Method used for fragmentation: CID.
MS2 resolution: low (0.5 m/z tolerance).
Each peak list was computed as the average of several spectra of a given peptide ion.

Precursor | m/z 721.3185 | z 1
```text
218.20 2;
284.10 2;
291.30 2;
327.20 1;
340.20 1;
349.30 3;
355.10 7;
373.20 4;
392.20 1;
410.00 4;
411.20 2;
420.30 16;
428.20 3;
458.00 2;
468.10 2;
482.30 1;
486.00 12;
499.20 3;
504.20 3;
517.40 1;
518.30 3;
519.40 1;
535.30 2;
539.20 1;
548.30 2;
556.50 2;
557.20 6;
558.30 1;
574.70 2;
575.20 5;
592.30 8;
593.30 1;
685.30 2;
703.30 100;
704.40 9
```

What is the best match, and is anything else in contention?
EGDAMAK (0.99)

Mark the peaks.
parent-H2O: 703.30
y4: 420.30
y6: 592.30
b6-H2O: 557.20
b4: 373.20
b5: 504.20
y6+i: 593.30
b6-H2O+i: 558.30